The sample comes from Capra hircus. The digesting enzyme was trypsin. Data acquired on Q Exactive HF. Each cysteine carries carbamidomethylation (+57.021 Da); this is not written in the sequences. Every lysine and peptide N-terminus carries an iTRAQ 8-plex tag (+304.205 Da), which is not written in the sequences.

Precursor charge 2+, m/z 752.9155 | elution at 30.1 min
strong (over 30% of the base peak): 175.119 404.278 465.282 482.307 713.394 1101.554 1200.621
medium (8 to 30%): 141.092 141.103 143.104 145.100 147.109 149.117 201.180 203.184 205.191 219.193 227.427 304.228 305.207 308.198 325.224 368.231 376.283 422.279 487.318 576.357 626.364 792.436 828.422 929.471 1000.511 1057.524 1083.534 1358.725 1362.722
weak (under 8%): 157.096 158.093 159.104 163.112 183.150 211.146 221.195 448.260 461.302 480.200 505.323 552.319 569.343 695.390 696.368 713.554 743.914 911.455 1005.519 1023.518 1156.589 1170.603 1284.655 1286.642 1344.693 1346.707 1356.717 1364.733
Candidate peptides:
- VTATDSGSPPLR [almost certain, 99%]
Modified residues: only the fixed ones | Theoretical neutral mass: 1503.8200 Da | Precursor error: -2.3 ppm | Explained intensity: 58% | Bonds covered: 9 of 11 | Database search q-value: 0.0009 | Observed mass: 1503.816 Da | Residues the ladder does not order: P9-L11
Fragment annotation: 175.119 = y1; 482.307 = y4; 569.343 = y5; 626.364 = y6; 713.394 = y7; 828.422 = y8; 929.471 = y9; 1000.511 = y10; 1101.554 = y11; 404.278 = b1; 505.323 = b2; 576.357 = b3; 792.436 = b5; 1023.518 = b8; 158.093 = y1-NH3; 368.231 = y3-NH3; 465.282 = y4-NH3; 552.319 = y5-NH3; 695.390 = y7-H2O; 696.368 = y7-NH3; 911.455 = y9-H2O; 1083.534 = y11-H2O; 487.318 = b2-H2O; 1005.519 = b8-H2O; 376.283 = a1; 743.914 = parent-H2O^2; 183.150 = internal-PL-CO; 211.146 = internal-PL; 308.198 = internal-PPL